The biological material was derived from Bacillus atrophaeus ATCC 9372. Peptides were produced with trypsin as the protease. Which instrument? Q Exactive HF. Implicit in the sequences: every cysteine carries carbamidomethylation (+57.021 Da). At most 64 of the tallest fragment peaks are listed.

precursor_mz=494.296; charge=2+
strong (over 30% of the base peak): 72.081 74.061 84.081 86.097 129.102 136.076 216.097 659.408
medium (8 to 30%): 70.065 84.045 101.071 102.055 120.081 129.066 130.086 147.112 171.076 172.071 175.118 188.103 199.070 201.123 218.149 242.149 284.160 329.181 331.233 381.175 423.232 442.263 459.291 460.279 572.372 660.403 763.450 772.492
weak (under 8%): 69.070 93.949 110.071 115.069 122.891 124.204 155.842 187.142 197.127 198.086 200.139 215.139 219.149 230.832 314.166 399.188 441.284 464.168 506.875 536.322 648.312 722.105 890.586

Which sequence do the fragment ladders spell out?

A precursor at m/z 494.296 with charge 2+ means a neutral mass of 986.577 Da.

y series | from C-terminus | start H2O + H+ (19.018):
y1 147.112: +128.094 = K
y2 218.149: +71.037 = A
y3 331.233: +113.084 = L/I
y4 459.291: +128.058 = Q
y5 572.372: +113.081 = L/I
y6 659.408: +87.036 = S
y7 772.492: +113.084 = L/I
Last y ion to whole peptide (MH+): 215.09 = a gap, perhaps N + T, or Q + S

b series, read from the N-terminus, starting from a proton (1.007):
b2 216.097: +215.090 = a gap, perhaps N + T, or Q + S
b3 329.181: +113.084 = L/I

Sequence with mass gaps: [gap 215.090]LSLQLAK. L is written for L/I.

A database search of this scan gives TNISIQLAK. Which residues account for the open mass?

TN accounts for the 215.090 gap (calc. 215.091).
Peptide mass: 986.576 Da (calculated).

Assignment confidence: 99%
Peak assignments:
147.112 → y1
218.149 → y2
331.233 → y3
459.291 → y4
572.372 → y5
659.408 → y6
772.492 → y7
216.097 → b2
329.181 → b3
129.102 → y1-H2O
130.086 → y1-NH3
200.139 → y2-H2O
201.123 → y2-NH3
441.284 → y4-H2O
442.263 → y4-NH3
198.086 → b2-H2O
199.070 → b2-NH3
399.188 → b4-NH3
74.061 → a1
188.103 → a2
242.149 → int. IQ
84.045 → immonium Q-NH3
84.081 → immonium K-NH3
86.097 → immonium L/I
101.071 → immonium Q